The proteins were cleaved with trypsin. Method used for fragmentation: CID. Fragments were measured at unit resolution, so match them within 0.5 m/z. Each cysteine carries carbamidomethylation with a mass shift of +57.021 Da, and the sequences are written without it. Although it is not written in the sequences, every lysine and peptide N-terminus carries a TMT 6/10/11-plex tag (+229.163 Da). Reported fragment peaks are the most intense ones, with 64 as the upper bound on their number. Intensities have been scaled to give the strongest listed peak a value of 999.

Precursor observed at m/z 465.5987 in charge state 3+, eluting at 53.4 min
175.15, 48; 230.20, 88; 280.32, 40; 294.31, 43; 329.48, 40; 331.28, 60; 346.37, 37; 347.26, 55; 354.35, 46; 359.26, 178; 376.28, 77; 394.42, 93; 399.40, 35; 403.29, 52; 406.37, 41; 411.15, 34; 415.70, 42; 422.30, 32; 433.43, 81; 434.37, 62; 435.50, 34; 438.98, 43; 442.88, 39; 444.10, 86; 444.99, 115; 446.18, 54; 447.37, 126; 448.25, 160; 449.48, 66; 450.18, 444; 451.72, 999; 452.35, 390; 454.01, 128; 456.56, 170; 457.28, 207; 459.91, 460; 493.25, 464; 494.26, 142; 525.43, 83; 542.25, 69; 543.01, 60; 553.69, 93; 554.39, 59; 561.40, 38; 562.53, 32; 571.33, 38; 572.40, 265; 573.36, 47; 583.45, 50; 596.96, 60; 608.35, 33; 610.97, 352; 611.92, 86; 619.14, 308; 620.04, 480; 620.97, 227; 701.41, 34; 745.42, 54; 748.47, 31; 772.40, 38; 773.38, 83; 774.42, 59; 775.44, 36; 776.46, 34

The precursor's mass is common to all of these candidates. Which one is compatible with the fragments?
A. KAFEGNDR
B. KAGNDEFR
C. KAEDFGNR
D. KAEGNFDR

C - KAEDFGNR.

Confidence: 99%
Fragment annotation:
- y1, 175.15
- b3++, 394.42
- b4++, 451.72
- prec-H2O+++, 459.91
- y4, 493.25
- y4 isotope, 494.26
- b5++, 525.43
- b6++, 553.69
- y5, 608.35
- b7++, 610.97